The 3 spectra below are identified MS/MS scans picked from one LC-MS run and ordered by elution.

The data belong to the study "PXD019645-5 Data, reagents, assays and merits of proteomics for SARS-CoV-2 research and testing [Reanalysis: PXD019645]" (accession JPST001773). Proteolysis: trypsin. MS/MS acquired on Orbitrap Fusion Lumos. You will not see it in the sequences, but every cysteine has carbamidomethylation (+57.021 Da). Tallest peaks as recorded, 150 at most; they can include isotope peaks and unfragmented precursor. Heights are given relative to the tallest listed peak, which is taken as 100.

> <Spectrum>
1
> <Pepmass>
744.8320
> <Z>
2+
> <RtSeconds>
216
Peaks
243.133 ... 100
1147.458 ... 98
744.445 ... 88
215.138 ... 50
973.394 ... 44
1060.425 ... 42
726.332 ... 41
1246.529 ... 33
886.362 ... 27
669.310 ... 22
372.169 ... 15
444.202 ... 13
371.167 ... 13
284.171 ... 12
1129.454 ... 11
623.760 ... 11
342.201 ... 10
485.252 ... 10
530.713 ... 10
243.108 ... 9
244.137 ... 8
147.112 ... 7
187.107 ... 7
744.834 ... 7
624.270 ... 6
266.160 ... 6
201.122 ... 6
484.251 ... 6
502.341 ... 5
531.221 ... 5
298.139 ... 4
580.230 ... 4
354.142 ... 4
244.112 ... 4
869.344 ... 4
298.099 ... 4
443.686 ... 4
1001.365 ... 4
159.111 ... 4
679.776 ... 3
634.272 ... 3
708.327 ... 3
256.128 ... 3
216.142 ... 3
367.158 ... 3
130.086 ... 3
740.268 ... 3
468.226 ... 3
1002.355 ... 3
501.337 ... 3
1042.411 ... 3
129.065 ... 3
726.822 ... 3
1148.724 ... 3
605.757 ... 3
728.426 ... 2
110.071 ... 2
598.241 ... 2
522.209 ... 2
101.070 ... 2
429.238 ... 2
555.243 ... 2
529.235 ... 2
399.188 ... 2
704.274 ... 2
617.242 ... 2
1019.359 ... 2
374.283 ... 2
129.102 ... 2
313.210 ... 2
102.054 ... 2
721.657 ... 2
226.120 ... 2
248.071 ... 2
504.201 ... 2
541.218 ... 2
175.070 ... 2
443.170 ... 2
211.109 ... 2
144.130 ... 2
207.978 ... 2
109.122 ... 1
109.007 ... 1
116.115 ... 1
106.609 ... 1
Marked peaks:
147.11: y1 +K
284.17: y2 +H
444.20: y3 +C
669.31: y5 +PQ
726.33: y6 +G
886.36: y7 +C
443.69: y7^2
973.39: y8 +S
1060.43: y9 +S
530.71: y9^2
1147.46: y10 +S
1246.53: y11 +V
623.76: y11^2
243.13: b2 +LE
342.20: b3 +V
429.24: b4 +S
129.10: y1-H2O
130.09: y1-NH3
266.16: y2-H2O
869.34: y7-NH3
1042.41: y9-H2O
522.21: y9-NH3^2
1129.45: y10-H2O
679.78: y12-NH3^2
215.14: a2
744.83: precursor^2
159.11: internal-VS-CO
175.07: internal-SS
187.11: internal-VS
226.12: internal-PQ
248.07: internal-SC
443.17: internal-CGPQ
101.07: imm(Q)
102.05: imm(E)
110.07: imm(H)
216.14: a2 M+1
244.14: b2 M+1
Top hit: LEVSSSCGPQCHK
Estimated probability: 99%
Other candidates: none found

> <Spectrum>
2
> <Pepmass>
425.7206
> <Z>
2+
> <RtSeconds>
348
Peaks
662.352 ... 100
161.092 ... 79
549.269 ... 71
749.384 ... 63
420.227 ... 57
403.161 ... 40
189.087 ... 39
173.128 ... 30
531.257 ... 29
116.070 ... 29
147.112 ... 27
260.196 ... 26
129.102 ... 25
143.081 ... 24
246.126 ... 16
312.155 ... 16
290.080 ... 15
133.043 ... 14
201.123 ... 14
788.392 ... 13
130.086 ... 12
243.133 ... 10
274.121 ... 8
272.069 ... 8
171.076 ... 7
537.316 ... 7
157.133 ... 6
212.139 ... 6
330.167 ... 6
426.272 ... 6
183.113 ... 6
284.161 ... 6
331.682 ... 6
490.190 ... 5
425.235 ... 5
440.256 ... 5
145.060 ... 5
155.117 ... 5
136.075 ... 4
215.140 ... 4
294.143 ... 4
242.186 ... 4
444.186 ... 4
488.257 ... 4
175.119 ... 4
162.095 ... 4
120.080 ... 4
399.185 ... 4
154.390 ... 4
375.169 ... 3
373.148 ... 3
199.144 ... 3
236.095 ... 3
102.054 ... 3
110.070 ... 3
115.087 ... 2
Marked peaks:
147.11: y1 +K
260.20: y2 +L
420.23: y3 +C
549.27: y4 +E
662.35: y5 +L
331.68: y5^2
749.38: y6 +S
189.09: b2 +TS
129.10: y1-H2O
130.09: y1-NH3
242.19: y2-H2O
531.26: y4-H2O
171.08: b2-H2O
284.16: b3-H2O
161.09: a2
173.13: internal-SL-CO
183.11: internal-SL-H2O
201.12: internal-SL
215.14: internal-LE-CO
243.13: internal-LE
246.13: internal-CL-CO
272.07: internal-EC-H2O
274.12: internal-CL
290.08: internal-EC
312.16: internal-SLE-H2O
330.17: internal-SLE
403.16: internal-LEC
102.05: imm(E)
133.04: imm(C(cam))
162.10: a2 M+1
Top hit: TSLECLK
Estimated probability: 99%
Other candidates: none found

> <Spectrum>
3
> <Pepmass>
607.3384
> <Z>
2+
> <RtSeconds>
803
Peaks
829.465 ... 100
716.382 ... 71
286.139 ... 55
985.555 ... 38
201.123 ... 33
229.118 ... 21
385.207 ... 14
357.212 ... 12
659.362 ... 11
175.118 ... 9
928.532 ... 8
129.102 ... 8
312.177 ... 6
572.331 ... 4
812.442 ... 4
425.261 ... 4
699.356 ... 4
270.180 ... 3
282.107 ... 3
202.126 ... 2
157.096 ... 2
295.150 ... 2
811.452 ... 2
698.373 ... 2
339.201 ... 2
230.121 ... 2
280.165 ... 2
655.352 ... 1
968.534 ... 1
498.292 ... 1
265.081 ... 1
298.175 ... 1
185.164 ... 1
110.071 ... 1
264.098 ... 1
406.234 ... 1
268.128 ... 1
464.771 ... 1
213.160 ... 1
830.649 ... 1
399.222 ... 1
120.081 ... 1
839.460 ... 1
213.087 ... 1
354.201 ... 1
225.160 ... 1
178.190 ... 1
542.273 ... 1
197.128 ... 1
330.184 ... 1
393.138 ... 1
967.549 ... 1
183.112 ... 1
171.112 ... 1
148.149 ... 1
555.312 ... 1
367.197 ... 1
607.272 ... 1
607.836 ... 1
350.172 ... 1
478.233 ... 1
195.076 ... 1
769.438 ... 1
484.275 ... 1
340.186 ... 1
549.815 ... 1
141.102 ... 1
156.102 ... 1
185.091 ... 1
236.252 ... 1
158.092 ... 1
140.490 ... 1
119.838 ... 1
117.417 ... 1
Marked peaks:
175.12: y1 +R
312.18: y2 +H
425.26: y3 +I
572.33: y4 +F
659.36: y5 +S
330.18: y5^2
716.38: y6 +G
829.47: y7 +L
928.53: y8 +V
464.77: y8^2
985.56: y9 +G
229.12: b2 +DL
286.14: b3 +G
385.21: b4 +V
498.29: b5 +L
555.31: b6 +G
158.09: y1-NH3
295.15: y2-NH3
698.37: y6-H2O
699.36: y6-NH3
811.45: y7-H2O
812.44: y7-NH3
406.23: y7-H2O^2
967.55: y9-H2O
968.53: y9-NH3
484.28: y9-H2O^2
268.13: b3-H2O
367.20: b4-H2O
201.12: a2
357.21: a4
129.10: internal-GV-CO
157.10: internal-GV
171.11: internal-LG
185.16: internal-VL-CO
213.16: internal-VL
270.18: internal-LGV
110.07: imm(H)
120.08: imm(F)
202.13: a2 M+1
230.12: b2 M+1
Top hit: DLGVLGSFIHR
Estimated probability: 99%
Other candidates: none found